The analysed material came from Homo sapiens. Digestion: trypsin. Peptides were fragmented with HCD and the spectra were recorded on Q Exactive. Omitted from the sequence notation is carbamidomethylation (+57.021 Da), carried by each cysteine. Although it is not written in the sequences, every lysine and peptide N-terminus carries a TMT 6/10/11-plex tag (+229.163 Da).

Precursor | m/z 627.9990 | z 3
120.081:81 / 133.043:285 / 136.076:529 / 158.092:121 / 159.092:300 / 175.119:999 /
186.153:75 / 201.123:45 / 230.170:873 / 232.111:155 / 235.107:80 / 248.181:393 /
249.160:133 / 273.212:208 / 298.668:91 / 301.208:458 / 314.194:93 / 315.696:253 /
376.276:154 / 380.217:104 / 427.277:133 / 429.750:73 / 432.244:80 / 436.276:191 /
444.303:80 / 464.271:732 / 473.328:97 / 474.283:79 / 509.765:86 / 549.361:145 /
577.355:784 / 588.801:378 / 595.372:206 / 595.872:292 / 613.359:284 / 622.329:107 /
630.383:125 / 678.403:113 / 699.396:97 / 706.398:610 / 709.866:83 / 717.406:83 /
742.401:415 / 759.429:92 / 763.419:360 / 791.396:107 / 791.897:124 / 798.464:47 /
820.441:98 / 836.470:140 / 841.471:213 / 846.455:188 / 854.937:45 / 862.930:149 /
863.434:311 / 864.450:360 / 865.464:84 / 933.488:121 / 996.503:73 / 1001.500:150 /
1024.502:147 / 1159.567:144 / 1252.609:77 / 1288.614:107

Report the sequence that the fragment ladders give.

In neutral form, the 3+ precursor at m/z 627.9990 has a mass of 1880.975 Da.

The y ions, taken from the C-terminus, build up from water plus a proton (19.018):
y1 175.119: +156.101 = R
y3 444.303: +269.184 = a gap that could be L/I + R
y4 630.383: +186.080 = W
y5 759.429: +129.046 = E
Delta mass, final y ion to intact peptide (MH+): 1122.55 = an open gap

Here is the b series, read from the N-terminus and starting from a proton (1.007):
b1 301.208: +300.201 = A with the terminal +229.16
b2 464.271: +163.063 = Y
b3 577.355: +113.084 = L/I
b4 706.398: +129.043 = E
b5 763.419: +57.021 = G
b7 1024.502: +261.083 = a gap that could be C(+57.02) + T, or M(+15.99) + N
b9 1252.609: +228.107 = a gap that could be D + L/I, or E + V, or M + P

From b 1024.502, y 759.429 and the neutral mass: 99.06 = V

From these steps alone: AYLEG{261.083}VEW{269.184}R. L stands for leucine or isoleucine, which have the same mass.

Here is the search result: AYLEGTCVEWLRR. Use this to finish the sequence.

TC(+57.02) weighs 261.078, for the gap of 261.083.
LR weighs 269.185, for the gap of 269.184.
Total: 1880.977 Da calculated, 1880.975 Da from the precursor.

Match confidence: confident, 99%
Peaks accounted for: y1 (175.119); intact tag (230.170); b3 (577.355); b2 (464.271); b4 (706.398); immonium Y (136.076); b1 (301.208); y5-NH3 (742.401); y9++ (588.801); b5 (763.419); immonium W (159.092); immonium C(cam) (133.043); y4-NH3 (613.359); y4++ (315.696); y6-NH3 (841.471); a1 (273.212); a2 (436.276); b6-H2O (846.455); y7-NH3 (1001.500); b7 (1024.502); a3 (549.361); y9-NH3 (1159.567); y3-NH3 (427.277); y4 (630.383); y12++ isotope (791.897); y1-NH3 (158.092); a4 (678.403); prec-NH3+++ (622.329); y10-NH3 (1288.614); y12++ (791.396); y5++ (380.217); y2-NH3 (314.194); y5 (759.429); y7++ (509.765); y11++ (709.866); y3 (444.303); b9 (1252.609); y6++ (429.750); a7 (996.503)